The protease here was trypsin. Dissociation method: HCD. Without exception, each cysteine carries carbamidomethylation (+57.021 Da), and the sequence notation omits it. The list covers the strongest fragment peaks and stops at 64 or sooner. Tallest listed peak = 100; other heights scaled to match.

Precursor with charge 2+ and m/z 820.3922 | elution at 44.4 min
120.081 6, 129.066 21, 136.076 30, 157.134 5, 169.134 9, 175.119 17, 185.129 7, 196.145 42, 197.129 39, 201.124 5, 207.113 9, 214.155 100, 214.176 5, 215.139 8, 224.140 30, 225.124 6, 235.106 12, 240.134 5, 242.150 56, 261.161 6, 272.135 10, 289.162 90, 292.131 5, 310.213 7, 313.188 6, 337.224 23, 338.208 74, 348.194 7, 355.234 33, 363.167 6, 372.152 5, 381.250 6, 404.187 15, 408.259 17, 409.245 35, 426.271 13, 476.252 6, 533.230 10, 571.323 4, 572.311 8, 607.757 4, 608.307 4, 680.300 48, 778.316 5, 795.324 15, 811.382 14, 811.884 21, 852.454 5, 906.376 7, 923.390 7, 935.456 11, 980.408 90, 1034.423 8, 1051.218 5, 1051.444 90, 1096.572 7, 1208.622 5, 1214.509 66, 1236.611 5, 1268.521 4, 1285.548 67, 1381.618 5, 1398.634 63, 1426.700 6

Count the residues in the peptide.
14 residues long.

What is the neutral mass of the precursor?
The expression (m/z − 1.00728) × 2 evaluates to 1638.770 Da.

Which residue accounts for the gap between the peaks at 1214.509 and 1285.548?
Here the gap is 71.039, a match for alanine (A) with its residue mass of 71.037.

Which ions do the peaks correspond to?
120.081 = immonium F, 129.066 = int(AG), 136.076 = immonium Y, 157.134 = int(LA-CO), 175.119 = y1, 185.129 = int(LA), 207.113 = int(AY-CO), 214.155 = a2, 224.140 = b2-H2O, 225.124 = b2-NH3, 235.106 = int(AY), 242.150 = b2, 272.135 = y2-NH3, 289.162 = y2, 292.131 = int(YAG), 337.224 = b3-H2O, 338.208 = b3-NH3, 348.194 = int(LAY), 355.234 = b3, 363.167 = int(AYAG), 372.152 = int(AGQD), 404.187 = y3, 408.259 = b4-H2O, 409.245 = b4-NH3, 426.271 = b4, 533.230 = y4, 571.323 = b5-H2O, 572.311 = b5-NH3, 607.757 = y10^2, 680.300 = y5, 795.324 = y6, 811.382 = p-H2O^2, 811.884 = p-NH3^2, 923.390 = y7, 980.408 = y8, 1034.423 = y9-NH3, 1051.444 = y9, 1214.509 = y10, 1268.521 = y11-NH3, 1285.548 = y11, 1398.634 = y12

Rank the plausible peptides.
QILAYAGQDFEDNR
ID confidence: 99%